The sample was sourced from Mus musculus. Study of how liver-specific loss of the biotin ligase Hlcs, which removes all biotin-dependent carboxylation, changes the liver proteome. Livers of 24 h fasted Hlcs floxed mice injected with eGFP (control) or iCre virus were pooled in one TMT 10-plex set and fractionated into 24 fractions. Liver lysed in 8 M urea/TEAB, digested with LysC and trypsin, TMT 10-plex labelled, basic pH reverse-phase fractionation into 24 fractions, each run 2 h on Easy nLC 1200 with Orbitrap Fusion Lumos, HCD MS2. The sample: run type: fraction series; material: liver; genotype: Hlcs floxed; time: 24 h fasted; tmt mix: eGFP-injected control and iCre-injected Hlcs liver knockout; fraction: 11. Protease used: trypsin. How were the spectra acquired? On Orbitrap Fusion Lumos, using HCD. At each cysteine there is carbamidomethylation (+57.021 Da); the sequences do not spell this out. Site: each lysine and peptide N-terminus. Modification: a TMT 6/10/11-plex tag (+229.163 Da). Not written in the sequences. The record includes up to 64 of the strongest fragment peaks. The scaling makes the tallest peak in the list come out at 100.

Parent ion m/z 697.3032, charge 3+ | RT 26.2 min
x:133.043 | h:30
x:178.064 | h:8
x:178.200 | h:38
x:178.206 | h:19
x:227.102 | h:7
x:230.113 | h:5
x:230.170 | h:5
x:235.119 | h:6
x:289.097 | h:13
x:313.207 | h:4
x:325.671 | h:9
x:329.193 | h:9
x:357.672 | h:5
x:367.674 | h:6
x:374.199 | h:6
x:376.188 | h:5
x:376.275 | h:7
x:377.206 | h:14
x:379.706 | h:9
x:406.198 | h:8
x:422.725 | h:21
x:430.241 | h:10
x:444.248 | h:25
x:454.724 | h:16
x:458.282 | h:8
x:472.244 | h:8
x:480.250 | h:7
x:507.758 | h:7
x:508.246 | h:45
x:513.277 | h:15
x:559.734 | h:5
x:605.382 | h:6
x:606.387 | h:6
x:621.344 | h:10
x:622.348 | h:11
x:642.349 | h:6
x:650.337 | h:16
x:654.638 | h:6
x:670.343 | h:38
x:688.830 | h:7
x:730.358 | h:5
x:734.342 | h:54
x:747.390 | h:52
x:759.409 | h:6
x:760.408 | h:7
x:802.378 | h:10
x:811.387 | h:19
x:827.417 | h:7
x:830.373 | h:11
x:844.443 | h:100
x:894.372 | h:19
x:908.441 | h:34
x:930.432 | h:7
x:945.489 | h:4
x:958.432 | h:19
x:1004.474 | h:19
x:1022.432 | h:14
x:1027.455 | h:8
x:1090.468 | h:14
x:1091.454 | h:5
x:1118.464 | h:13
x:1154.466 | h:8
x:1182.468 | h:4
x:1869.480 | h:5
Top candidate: M(+15.99)MPECQCPPHM(+15.99)TGPR
Confidence: 98%
Monoisotopic mass: 2088.8875 Da
Error: +0.1 ppm
Protein match: Prolow-density lipoprotein receptor-related protein 1 (Lrp1, Q91ZX7)
Organism: Mus musculus
Precursor neutral mass: 2088.888 Da
Interpreted peaks: {"133.043": "imm C(cam)", "230.170": "intact tag", "325.671": "y6-CH4SO++", "329.193": "y3+", "357.672": "y6++", "374.199": "y7-CH4SO++", "377.206": "b1+", "406.198": "y7++", "422.725": "y8-CH4SO++", "430.241": "y4+", "444.248": "b2-CH4SO+", "454.724": "y8++", "480.250": "a2+", "508.246": "b2+", "513.277": "y5-CH4SO+", "650.337": "y6-CH4SO+", "670.343": "b4-CH4SO+", "734.342": "b4+", "747.390": "y7-CH4SO+", "811.387": "y7+", "830.373": "b5-CH4SO+", "844.443": "y8-CH4SO+", "894.372": "b5+", "908.441": "y8+", "958.432": "b6-CH4SO+", "1004.474": "y9-CH4SO+", "1022.432": "b6+", "1118.464": "b7-CH4SO+", "1154.466": "a7+", "1182.468": "b7+"}